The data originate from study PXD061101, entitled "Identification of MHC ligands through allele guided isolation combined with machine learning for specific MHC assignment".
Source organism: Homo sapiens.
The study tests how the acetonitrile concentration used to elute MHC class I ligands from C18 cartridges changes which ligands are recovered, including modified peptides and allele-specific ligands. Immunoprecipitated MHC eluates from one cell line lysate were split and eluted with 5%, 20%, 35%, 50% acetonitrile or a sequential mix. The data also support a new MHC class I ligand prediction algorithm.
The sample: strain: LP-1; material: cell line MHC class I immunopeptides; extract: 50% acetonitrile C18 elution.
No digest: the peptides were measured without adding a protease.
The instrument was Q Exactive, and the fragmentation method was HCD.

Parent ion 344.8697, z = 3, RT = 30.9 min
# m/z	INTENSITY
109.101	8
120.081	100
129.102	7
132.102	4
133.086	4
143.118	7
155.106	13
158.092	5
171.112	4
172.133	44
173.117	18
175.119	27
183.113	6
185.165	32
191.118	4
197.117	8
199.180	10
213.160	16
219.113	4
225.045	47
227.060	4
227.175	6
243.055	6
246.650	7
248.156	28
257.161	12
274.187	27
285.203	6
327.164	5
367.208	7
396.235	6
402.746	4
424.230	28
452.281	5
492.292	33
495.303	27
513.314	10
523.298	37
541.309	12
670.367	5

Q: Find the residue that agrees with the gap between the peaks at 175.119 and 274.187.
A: Gap: 99.068 | Match: valine (V) | Residue mass: 99.068

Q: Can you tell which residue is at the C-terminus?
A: Residue: arginine (R).

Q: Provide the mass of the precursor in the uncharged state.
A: The expression (m/z − 1.00728) × 3 evaluates to 1031.587 Da.

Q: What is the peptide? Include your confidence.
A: EVRGVFAVR
Chance of being right: 0.99

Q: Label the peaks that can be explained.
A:
175.119  y1
274.187  y2
173.117  y3²⁺
492.292  y4
246.650  y4²⁺
402.746  y7²⁺
452.281  y8²⁺
541.309  b5
158.092  y1-NH3
257.161  y2-NH3
367.208  b3-H2O
424.230  b4-H2O
523.298  b5-H2O
670.367  b6-H2O
513.314  a5
143.118  internal AV-CO
171.112  internal AV
191.118  internal FA-CO
219.113  internal FA
120.081  immonium F